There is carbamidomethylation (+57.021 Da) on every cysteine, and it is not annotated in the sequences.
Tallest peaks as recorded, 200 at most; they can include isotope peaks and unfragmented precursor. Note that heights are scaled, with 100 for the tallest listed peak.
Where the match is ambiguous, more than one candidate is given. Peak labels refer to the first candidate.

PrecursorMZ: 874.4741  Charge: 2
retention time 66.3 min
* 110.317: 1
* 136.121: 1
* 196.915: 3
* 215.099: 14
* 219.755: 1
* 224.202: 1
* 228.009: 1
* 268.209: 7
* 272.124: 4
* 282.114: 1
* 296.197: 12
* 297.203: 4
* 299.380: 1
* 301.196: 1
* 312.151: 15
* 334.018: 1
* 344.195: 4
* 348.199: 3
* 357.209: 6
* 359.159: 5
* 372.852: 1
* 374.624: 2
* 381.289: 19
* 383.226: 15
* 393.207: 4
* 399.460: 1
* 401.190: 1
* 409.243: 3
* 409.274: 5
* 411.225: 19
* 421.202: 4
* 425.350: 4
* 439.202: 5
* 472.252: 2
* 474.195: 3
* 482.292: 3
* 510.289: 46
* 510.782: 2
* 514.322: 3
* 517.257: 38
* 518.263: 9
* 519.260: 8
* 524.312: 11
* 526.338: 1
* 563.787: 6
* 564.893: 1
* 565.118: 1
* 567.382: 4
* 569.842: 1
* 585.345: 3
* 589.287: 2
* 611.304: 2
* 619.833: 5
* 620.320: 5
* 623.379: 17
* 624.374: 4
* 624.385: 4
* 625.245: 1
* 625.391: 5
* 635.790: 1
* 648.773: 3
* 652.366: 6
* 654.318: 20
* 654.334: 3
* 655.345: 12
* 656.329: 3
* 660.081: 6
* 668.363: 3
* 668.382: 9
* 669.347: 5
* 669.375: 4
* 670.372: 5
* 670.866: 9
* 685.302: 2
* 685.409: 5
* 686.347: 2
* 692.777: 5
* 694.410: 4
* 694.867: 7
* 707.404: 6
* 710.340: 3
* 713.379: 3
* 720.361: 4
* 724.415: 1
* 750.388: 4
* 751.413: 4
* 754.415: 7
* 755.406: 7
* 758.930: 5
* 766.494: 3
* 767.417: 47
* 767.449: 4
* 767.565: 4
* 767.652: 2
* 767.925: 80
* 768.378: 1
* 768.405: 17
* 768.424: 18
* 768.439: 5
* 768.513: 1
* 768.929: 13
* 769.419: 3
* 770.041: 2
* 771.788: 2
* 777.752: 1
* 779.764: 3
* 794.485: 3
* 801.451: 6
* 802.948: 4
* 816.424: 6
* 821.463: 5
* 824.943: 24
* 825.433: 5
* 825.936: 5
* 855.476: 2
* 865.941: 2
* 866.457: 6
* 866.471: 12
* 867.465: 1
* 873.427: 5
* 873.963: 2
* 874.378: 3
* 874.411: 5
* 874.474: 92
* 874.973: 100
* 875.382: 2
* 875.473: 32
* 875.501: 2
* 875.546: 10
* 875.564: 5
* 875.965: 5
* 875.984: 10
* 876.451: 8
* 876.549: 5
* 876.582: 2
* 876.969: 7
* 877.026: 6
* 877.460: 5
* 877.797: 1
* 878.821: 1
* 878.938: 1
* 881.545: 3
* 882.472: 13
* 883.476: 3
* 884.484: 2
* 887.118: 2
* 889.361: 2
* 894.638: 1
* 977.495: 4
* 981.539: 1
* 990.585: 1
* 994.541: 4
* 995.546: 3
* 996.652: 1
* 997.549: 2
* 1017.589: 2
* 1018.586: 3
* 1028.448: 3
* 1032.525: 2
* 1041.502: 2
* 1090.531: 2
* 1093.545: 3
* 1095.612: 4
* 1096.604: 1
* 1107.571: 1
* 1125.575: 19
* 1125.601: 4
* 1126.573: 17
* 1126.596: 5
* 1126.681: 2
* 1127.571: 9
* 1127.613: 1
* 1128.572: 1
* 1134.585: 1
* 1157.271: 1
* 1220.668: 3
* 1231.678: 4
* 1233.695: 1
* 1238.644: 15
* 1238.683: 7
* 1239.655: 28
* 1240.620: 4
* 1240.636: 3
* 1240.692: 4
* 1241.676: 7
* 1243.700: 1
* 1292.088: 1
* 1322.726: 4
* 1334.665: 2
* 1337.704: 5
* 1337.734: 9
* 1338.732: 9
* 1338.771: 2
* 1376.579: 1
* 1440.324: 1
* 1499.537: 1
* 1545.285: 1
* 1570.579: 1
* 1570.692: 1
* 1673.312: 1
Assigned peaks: b2 at 215.099 | int PVV at 296.197 | int PVV 13C at 297.203 | b3 at 312.151 | a4 at 383.226 | b4-H2O at 393.207 | b4 at 411.225 | b5 at 510.289 | y5 at 517.257 | y5 13C at 518.263 | y11^2+ at 619.833 | b6 at 623.379 | b6 13C at 624.385 | y6 at 654.318 | int PVVIMQ at 668.382 | y12^2+ at 669.375 | b13-H2O^2+ at 713.379 | y7-NH3 at 750.388 | b7 at 754.415 | y7 at 767.417 | y15-NH3^2+ at 816.424 | y15^2+ at 824.943 | y8 at 866.471 | precursor^2+ at 874.474 | precursor^2+ 13C at 874.973 | precursor^2+ 13C2 at 875.473 | b8 at 882.472 | b8 13C at 883.476 | b8 13C2 at 884.484 | y9-NH3 at 977.495 | b9 at 981.539 | y9 at 994.541 | y9 13C at 995.546 | y10-H2O at 1107.571 | y10 at 1125.575 | y10 13C at 1126.573 | y10 13C2 at 1127.571 | y10 13C3 at 1128.572 | b11 at 1231.678 | y11 at 1238.644 | y12 at 1337.734 | y12 13C at 1338.732
Proposed sequence: VDPVVIMQVIHPDGTK
Confidence: firm
Molecular formula: C78H130N20O23S | Theoretical neutral mass: 1746.9338 Da | Mass error: -0.1 ppm | Explained intensity: 51% | Bond coverage: 11 of 15 | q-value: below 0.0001 | Species: Homo sapiens | Observed mass: 1746.934 Da | Stretches of unproven order: P12-K16

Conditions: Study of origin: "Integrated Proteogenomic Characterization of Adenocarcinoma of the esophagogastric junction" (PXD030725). The sample was obtained from Homo sapiens. Digestion enzyme: trypsin. Data were collected on autoflex.